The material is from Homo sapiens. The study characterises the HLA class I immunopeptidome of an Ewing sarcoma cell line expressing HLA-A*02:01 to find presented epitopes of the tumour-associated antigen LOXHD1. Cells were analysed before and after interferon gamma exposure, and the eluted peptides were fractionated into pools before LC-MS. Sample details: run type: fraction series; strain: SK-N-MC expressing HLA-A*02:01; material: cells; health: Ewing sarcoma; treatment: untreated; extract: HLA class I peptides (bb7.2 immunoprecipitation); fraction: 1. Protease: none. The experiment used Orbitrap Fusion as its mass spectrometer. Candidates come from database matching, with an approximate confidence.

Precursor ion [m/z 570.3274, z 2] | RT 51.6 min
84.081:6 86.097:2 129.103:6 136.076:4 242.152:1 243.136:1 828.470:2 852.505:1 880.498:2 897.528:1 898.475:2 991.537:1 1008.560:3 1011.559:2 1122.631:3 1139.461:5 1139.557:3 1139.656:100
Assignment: KLFKEAYQI [highly likely]
Modifications: none
Calculated mass: 1138.6386 Da
Error: +1.4 ppm
Bonds covered: 4 of 8
Order taken from the database: F3-Y7
Annotation:
84.081 immonium K-NH3
86.097 immonium L/I
136.076 immonium Y
242.152 y(2)-H2O+
243.136 y(2)-NH3+
880.498 b(7)+
898.475 y(7)+
991.537 b(8)-NH3+
1008.560 b(8)+
1011.559 y(8)+